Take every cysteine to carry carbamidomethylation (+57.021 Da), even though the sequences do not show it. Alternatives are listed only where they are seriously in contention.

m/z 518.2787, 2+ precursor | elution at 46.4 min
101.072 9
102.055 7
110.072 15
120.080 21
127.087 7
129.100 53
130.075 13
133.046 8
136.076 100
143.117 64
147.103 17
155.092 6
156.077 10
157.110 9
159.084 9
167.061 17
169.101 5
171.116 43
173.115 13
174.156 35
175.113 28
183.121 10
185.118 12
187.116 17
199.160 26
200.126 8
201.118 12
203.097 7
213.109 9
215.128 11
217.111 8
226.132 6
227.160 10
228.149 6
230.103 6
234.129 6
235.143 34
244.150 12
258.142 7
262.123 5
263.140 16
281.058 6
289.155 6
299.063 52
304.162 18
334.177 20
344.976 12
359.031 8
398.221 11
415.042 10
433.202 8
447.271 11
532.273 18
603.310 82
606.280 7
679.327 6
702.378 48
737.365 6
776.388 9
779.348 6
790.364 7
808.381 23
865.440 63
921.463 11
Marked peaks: 304.162 y2; 433.202 y3; 532.273 y4; 603.310 y5; 702.378 y6; 865.440 y7; 171.116 b2; 334.177 b3; 157.110 y1-18; 143.117 a2; 102.055 Imm-E; 136.076 Imm-Y
Interpretation: AVYVAVEER
Chance of being right: 99%
Modified residues: none
Chemical formula: C46H74N12O15
Precursor error: +3.1 ppm
Bonds covered: 6 of 8
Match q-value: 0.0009
Observed mass: 1034.543 Da
Termini: one end was not made by the enzyme

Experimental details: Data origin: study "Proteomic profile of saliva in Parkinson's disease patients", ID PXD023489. Sampled organism(s): Homo sapiens. Recorded for this sample: material: saliva. Proteolysis: trypsin. The peptides were measured on Q Exactive.